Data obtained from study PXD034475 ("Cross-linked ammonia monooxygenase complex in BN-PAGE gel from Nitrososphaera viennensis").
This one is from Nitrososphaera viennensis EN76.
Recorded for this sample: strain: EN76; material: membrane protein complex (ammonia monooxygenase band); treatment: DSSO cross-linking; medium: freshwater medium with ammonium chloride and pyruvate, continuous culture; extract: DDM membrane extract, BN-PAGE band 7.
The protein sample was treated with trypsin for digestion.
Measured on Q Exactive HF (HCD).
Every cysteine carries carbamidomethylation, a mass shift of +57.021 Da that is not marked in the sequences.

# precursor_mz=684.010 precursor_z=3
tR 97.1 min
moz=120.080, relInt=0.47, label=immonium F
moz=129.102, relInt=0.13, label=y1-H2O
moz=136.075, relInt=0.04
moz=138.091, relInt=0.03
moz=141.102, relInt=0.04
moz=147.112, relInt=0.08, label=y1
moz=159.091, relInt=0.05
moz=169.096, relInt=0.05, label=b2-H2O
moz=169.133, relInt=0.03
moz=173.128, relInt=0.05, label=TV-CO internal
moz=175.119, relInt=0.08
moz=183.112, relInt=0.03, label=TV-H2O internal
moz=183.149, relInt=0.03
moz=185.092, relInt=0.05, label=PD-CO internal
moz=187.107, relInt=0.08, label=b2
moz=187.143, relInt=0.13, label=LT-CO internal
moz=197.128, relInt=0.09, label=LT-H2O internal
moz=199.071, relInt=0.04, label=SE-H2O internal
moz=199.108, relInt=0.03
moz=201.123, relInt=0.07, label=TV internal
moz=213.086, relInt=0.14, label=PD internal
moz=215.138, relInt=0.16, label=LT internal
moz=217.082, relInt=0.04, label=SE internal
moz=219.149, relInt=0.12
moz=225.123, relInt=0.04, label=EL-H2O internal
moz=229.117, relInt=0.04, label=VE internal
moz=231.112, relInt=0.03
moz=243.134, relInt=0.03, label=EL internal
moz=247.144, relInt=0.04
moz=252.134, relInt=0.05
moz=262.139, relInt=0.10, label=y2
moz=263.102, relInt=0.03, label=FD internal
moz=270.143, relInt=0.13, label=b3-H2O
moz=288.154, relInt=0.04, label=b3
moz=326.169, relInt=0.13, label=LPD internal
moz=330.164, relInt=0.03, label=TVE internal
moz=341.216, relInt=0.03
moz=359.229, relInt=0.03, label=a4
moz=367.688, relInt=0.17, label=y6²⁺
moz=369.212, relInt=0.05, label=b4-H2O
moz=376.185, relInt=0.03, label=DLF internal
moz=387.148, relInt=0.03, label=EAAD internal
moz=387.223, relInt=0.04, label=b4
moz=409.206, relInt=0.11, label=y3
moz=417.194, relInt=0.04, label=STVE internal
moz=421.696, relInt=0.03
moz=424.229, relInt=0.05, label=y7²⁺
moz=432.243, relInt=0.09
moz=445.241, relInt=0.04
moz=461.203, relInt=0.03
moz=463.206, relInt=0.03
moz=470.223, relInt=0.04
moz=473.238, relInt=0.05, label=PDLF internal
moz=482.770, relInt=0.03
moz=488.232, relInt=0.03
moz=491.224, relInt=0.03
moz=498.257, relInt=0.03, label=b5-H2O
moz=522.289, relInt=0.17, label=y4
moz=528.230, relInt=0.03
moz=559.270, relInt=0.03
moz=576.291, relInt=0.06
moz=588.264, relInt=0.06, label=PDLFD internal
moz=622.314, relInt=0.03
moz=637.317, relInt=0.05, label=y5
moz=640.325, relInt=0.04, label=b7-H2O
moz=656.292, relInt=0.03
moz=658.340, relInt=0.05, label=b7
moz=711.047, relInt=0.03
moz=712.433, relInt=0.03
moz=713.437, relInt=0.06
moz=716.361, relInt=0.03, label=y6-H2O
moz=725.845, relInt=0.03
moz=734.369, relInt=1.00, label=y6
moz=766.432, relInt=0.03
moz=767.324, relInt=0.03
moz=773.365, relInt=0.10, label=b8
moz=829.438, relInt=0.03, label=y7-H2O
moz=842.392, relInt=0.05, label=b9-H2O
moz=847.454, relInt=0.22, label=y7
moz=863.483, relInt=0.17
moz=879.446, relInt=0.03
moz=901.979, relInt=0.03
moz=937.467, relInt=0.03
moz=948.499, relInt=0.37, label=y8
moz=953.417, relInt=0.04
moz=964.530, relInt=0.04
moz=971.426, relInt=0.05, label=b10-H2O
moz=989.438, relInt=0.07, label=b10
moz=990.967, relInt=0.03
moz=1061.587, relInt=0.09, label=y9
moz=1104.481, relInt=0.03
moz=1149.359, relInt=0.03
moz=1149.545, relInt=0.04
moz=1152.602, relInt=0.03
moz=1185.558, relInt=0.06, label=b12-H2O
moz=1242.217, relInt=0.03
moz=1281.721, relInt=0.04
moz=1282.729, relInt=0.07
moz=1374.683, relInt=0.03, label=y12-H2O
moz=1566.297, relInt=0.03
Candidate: VSTVEAADSELTLPDLFDK
Match confidence: almost certain
Not ruled out: none
PTMs: none
Calculated monoisotopic mass: 2049.0154 Da
Cleavages seen: 14 of 18
Protein's organism: Nitrososphaera viennensis
Order not fixed by the main ion series: V1-S2, E5-A7, S9-E10